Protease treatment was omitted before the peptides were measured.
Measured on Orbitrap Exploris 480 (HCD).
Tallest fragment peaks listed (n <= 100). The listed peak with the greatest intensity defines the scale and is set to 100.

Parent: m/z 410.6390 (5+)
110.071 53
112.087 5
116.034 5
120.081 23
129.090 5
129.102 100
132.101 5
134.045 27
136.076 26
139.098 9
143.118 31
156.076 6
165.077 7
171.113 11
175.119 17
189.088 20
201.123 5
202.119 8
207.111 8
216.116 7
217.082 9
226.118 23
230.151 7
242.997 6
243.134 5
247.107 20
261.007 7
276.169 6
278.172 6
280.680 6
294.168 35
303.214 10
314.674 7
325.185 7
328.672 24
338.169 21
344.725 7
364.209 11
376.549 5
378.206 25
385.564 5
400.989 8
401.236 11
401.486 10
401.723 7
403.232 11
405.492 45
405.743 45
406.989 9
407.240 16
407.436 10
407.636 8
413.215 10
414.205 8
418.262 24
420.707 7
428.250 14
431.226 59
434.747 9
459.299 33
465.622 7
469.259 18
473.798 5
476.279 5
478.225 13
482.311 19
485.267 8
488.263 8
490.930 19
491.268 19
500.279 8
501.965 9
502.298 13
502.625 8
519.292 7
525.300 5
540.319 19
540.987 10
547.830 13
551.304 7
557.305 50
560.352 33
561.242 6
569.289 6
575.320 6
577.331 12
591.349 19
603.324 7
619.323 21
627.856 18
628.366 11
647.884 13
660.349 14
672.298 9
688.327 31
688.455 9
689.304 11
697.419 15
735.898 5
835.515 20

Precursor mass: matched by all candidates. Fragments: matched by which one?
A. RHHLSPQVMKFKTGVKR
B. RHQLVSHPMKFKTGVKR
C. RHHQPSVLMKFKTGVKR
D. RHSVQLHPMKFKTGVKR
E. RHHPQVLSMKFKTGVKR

(E)
The b and y ion matches total 17 for A, 13 for B, 18 for C, 13 for D and 22 for E.

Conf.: 99%
Annotation: b3 = 431.23; imm H = 110.07; b2 = 294.17; y5 = 560.35; y4 = 459.30; b6++ = 378.21; y7++ = 418.26; b5++ = 328.67; imm F = 120.08; y7 = 835.52; y8++ = 482.31; y10++ = 591.35; y14+++ = 540.32; b8-H2O++ = 469.26; y1 = 175.12; prec-NH3^5 = 407.24; y12++ = 697.42; int. QVLS = 428.25; y9++ = 547.83; y11++ = 647.88; a3 = 403.23; b3-H2O = 413.22; y2 = 303.21; b7++ = 434.75; y6 = 688.46; b3-NH3 = 414.21; b3-H2O++ = 207.11; int. PQV = 325.19; y4++ = 230.15; y6++ = 344.73; b3++ = 216.12; y5++ = 280.68; y8-NH3++ = 473.80; imm R-NH3 = 112.09; int. PQVLS = 525.30